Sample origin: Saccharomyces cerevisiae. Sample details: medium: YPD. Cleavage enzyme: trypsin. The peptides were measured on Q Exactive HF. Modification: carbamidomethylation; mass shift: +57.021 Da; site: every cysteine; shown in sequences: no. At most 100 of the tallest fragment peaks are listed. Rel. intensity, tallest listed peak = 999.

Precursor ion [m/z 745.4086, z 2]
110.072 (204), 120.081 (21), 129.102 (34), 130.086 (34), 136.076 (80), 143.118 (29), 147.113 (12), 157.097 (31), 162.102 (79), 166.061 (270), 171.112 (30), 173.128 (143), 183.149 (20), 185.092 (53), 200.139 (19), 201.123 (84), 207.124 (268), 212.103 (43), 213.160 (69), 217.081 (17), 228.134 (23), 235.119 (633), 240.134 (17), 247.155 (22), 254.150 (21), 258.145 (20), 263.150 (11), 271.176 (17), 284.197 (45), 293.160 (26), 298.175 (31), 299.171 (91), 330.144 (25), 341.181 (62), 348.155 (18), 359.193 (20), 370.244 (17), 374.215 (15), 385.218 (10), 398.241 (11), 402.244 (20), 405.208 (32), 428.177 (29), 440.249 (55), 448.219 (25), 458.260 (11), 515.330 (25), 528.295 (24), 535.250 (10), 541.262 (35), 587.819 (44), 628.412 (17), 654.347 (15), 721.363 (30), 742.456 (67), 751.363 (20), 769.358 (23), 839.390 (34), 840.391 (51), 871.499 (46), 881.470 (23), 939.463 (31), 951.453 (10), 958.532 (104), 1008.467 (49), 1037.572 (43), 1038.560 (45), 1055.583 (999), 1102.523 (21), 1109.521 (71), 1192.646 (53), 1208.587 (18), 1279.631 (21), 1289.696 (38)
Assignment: SIPHPSENLLNIR
Certainty: 0.99
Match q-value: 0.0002 | Measured neutral mass: 1488.803 Da | Residues whose order the peaks leave open: S1-I2, N11-R13
Peaks accounted for: 110.072 (imm H); 157.097 (int PS-28); 173.128 (a2); 185.092 (int PS); 200.139 (int NL-28); 201.123 (b2); 207.124 (int PH-28); 217.081 (int SE); 228.134 (int NL); 235.119 (int PH); 271.176 (y2-17); 298.175 (b3); 385.218 (y3-17); 402.244 (y3); 428.177 (int PSEN); 515.330 (y4); 528.295 (y9^2); 541.262 (int PSENL); 587.819 (y10-18^2); 628.412 (y5); 654.347 (int PSENLL); 742.456 (y6); 871.499 (y7); 958.532 (y8); 1037.572 (y9-18); 1038.560 (y9-17); 1055.583 (y9); 1192.646 (y10); 1289.696 (y11)